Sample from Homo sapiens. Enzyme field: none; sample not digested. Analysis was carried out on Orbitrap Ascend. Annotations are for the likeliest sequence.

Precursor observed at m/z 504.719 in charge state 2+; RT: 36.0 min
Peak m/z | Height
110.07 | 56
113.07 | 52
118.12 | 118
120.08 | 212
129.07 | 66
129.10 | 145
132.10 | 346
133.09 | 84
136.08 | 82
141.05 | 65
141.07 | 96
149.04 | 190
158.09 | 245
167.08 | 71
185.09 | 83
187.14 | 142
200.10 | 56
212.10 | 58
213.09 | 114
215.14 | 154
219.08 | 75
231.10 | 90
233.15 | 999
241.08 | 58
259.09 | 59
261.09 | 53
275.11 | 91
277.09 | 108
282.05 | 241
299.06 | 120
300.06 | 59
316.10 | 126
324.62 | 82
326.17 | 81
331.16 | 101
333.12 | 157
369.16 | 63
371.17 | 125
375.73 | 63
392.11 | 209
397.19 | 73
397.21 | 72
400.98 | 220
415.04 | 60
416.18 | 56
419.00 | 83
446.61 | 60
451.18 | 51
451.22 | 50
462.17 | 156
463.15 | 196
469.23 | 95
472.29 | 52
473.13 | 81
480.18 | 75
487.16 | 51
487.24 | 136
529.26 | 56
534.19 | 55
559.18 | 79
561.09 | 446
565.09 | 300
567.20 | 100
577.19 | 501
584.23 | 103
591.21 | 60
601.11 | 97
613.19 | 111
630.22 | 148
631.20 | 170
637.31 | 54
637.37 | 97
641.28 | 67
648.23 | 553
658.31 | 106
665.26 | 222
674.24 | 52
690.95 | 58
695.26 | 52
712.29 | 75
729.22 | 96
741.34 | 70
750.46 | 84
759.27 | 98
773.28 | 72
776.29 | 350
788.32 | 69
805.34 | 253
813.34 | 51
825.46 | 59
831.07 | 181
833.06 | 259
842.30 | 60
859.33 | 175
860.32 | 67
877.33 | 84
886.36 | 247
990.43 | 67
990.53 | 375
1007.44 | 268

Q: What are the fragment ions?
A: 132.10 [y1]; 233.15 [y2]; 333.12 [b3]; 462.17 [b4]; 577.19 [b5]; 648.23 [b6]; 776.29 [b7]; 877.33 [b8]; 215.14 [y2-H2O]; 529.26 [y5-H2O]; 658.31 [y6-H2O]; 805.34 [y7-H2O]; 316.10 [b3-NH3]; 559.18 [b5-H2O]; 584.23 [b6-CH4SO]; 630.22 [b6-H2O]; 631.20 [b6-NH3]; 712.29 [b7-CH4SO]; 759.27 [b7-NH3]; 813.34 [b8-CH4SO]; 859.33 [b8-H2O]; 860.32 [b8-NH3]; 158.09 [a2]; 392.11 [internal M[Oxidation]ED]; 416.18 [internal DAQT]; 463.15 [internal AM[Oxidation]ED]

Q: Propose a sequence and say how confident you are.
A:
- NAM[Oxidation]EDAQTL, 0.99

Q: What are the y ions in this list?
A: y1 and y2.

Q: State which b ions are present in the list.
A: b3, b4, b5, b6, b7 and b8.

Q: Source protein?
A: Annexin A4 (ANXA4, P09525), residues 15 to 23.